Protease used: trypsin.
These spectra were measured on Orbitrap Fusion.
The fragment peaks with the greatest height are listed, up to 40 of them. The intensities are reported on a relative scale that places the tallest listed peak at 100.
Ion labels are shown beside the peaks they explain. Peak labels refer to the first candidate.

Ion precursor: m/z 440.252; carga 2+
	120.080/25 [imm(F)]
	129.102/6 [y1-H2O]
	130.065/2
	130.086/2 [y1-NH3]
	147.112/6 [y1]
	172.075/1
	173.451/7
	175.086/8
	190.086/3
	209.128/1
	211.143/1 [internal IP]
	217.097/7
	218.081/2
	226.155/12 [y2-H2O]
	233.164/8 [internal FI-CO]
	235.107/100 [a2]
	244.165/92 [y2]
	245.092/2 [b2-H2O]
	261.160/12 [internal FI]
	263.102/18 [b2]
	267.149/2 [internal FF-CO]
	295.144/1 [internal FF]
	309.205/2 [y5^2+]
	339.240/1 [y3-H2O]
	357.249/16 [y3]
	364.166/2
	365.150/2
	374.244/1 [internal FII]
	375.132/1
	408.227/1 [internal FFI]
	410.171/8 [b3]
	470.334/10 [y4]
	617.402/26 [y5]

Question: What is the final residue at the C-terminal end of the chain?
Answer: Lysine (K)

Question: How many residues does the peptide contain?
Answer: 7 residues in total.

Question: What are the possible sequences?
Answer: DFFIIPK
Assignment confidence: secure
Alternatives: none

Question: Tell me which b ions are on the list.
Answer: b2 and b3.

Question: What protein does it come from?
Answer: Peptide ABC transporter substrate-binding protein (ABID13_002484, A0AA41FJP8, Enterocloster citroniae), residues 204 to 210 (shared; other genes: 1).